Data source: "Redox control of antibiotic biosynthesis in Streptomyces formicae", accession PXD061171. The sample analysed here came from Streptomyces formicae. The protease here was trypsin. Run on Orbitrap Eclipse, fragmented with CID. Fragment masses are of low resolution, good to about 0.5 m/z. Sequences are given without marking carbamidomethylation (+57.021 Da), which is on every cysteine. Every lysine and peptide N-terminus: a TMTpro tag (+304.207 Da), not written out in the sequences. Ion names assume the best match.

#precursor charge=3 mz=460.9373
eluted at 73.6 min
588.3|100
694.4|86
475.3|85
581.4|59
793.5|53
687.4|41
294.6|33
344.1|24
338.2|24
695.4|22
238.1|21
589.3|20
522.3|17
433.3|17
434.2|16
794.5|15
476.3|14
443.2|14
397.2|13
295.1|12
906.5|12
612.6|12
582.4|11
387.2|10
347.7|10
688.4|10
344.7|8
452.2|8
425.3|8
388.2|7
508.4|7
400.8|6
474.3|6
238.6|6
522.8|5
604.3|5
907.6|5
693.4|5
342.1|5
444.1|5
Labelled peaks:
m/z 238.1: y3++
m/z 294.6: y4++
m/z 338.2: y2
m/z 344.1: y5++
m/z 347.7: b3++
m/z 397.2: b4++
m/z 400.8: y6++
m/z 474.3: y7++
m/z 475.3: y3
m/z 476.3: y3 iso1
m/z 522.3: b6++
m/z 581.4: b2
m/z 582.4: b2 iso1
m/z 588.3: y4
m/z 589.3: y4 iso1
m/z 687.4: y5
m/z 688.4: y5 iso1
m/z 694.4: b3
m/z 695.4: b3 iso1
m/z 793.5: b4
m/z 794.5: b4 iso1
m/z 906.5: b5
m/z 907.6: b5 iso1
Putative IDs:
1. EFLVLHYR (confidence 0.99)
Chemical formula: C60[13C]7H102N14[15N]2O15
Intensity explained: 82%
Bond coverage: 6 of 7
Source protein: Tryptophan halogenase (KY5_7454, A0A291QLN3)
Position in protein: 421-428
Measured neutral mass: 1379.790 Da